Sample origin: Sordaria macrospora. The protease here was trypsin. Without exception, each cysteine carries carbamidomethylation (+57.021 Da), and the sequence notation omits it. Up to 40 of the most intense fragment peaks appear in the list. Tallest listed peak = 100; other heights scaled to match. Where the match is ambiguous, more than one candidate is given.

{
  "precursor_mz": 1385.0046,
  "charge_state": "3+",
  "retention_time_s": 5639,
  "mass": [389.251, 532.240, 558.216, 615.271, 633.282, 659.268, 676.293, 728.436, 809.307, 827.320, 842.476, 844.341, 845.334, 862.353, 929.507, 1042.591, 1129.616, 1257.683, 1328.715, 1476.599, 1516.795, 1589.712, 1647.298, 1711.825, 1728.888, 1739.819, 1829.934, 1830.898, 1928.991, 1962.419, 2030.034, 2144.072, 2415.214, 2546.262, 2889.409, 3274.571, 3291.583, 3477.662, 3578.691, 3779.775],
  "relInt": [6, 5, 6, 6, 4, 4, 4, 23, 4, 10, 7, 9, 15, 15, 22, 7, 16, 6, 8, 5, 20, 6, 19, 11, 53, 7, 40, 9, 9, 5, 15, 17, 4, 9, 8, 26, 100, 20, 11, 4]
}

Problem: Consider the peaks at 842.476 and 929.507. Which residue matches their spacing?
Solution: The gap equals 87.031 and corresponds to serine (S), which has a residue mass of 87.032.

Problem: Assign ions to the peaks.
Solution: y3 +NKK at 389.251 | y6 +PLE at 728.436 | y7 +N at 842.476 | y8 +S at 929.507 | y9 +I at 1042.591 | y10 +S at 1129.616 | y11 +Q at 1257.683 | y12 +A at 1328.715 | y14 +ST at 1516.795 | y16 +PD at 1728.888 | y17 +T at 1829.934 | y18 +V at 1928.991 | y19 +T at 2030.034 | y20 +N at 2144.072 | y23 +SAL at 2415.214 | y24 +M at 2546.262 | y27 +ETI at 2889.409 | y31 at 3291.583 | y33 +GE at 3477.662 | y34 +T at 3578.691 | y36 +SN at 3779.775 | y38²⁺ +GS at 1962.419 | b7 at 676.293 | b9 +GE at 862.353 | y16-NH3 at 1711.825 | y31-NH3 at 3274.571 | b6-NH3 at 558.216 | b7-NH3 at 659.268 | b9-H2O at 844.341 | b9-NH3 at 845.334 | b15-H2O at 1476.599 | b16-H2O at 1589.712 | PSFAE internal at 532.240

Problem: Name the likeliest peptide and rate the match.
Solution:
1. TQGSSNTGEPSFAETIMSALNTVTPDSTAQSISNPLENKK, near certain

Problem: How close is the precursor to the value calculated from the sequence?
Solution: m/z (calc) = 1385.0008; error = +2.8 ppm.

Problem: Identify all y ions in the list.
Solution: y3, y6, y7, y8, y9, y10, y11, y12, y14, y16, y17, y18, y19, y20, y23, y24, y27, y31, y33, y34, y36 and y38.